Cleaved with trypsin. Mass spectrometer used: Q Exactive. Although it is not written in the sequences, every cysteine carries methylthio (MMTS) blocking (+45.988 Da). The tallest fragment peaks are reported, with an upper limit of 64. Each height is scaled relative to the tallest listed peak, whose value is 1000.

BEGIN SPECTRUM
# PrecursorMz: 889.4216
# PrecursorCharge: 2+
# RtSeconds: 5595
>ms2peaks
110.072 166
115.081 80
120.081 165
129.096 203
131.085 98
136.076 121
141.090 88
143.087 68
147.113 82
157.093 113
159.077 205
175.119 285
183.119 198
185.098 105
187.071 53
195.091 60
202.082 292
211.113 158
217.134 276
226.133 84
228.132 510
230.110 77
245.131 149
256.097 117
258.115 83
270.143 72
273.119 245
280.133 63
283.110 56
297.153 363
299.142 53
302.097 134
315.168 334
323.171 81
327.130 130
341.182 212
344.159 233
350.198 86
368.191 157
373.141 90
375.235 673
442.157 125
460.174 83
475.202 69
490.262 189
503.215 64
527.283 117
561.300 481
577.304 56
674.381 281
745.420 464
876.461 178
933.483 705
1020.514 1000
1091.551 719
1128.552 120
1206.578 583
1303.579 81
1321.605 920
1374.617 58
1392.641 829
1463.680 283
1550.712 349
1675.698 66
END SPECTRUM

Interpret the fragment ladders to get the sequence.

The uncharged mass of the precursor at m/z 889.4216 (2+) is 1776.829 Da.

Here is the y series, read from the C-terminus and starting from water plus a proton (19.018):
y1 175.119: +156.101 = R
y3 375.235: +200.116 = a gap, perhaps L/I + S, or T + V
y4 490.262: +115.027 = D
y5 561.300: +71.038 = A
y6 674.381: +113.081 = L/I
y7 745.420: +71.039 = A
y8 876.461: +131.041 = M
y9 933.483: +57.022 = G
y10 1020.514: +87.031 = S
y11 1091.551: +71.037 = A
y12 1206.578: +115.027 = D
y13 1321.605: +115.027 = D
y14 1392.641: +71.036 = A
y15 1463.680: +71.039 = A
y16 1550.712: +87.032 = S
The whole peptide (MH+) lies 227.12 above the last y ion, matching a gap, perhaps A + R, or L/I + N, or Q + V

b series (read from the N-terminus; start 1.007, a proton):
b2 228.132: +227.125 = a gap, perhaps A + R, or L/I + N, or Q + V
b3 315.168: +87.036 = S

Partial sequence: [gap 227.125]SAADDASGMALAD[gap 200.116]R. Mass does not tell L from I, so L stands for either.

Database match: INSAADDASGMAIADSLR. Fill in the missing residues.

- IN: calculated 227.127, observed 227.125
- SL: calculated 200.116, observed 200.116
The whole peptide comes to 1776.831 Da, against 1776.829 measured.

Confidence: secure, 99%
Explained peaks: 175.119 is y1, 375.235 is y3, 490.262 is y4, 561.300 is y5, 674.381 is y6, 745.420 is y7, 876.461 is y8, 933.483 is y9, 1020.514 is y10, 1091.551 is y11, 1206.578 is y12, 1321.605 is y13, 1392.641 is y14, 1463.680 is y15, 1550.712 is y16, 228.132 is b2, 315.168 is b3, 297.153 is b3-H2O, 368.191 is b4-H2O, 159.077 is int. SA, 187.071 is int. AD, 202.082 is int. NS, 273.119 is int. NSA, 302.097 is int. ADD, 344.159 is int. NSAA